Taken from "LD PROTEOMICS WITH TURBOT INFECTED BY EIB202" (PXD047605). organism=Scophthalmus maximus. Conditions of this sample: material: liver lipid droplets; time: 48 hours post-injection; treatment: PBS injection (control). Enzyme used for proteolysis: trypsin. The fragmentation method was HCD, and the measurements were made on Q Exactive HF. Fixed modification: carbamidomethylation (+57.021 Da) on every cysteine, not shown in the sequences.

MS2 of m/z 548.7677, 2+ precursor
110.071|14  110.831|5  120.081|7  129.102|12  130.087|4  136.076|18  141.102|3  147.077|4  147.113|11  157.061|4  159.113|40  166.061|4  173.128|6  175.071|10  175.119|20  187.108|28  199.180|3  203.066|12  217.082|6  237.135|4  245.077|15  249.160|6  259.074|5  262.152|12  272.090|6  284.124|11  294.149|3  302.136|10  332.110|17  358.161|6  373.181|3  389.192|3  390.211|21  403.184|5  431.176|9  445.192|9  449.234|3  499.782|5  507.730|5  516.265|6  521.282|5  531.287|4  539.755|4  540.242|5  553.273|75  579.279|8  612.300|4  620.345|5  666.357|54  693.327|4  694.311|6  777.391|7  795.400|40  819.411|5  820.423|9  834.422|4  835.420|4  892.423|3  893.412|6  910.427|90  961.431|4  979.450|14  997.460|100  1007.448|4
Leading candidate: VSDELYQSR
Match probability: 99%
Chemical formula: C46H73N13O18 | Bonds covered: 8 of 8 | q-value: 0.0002 | Order not shown by the fragments: none
Annotation: 175.12 y1, 262.15 y2, 390.21 y3, 553.27 y4, 666.36 y5, 795.40 y6, 910.43 y7, 997.46 y8, 187.11 b2, 302.14 b3, 431.18 b4, 373.18 y3-NH3, 777.39 y6-H2O, 892.42 y7-H2O, 979.45 y8-H2O, 284.12 b3-H2O, 159.11 a2, 403.18 a4, 175.07 int. SD-CO, 203.07 int. SD, 217.08 int. DE-CO, 245.08 int. DE, 332.11 int. SDE, 358.16 int. DEL, 445.19 int. SDEL, 136.08 imm. Y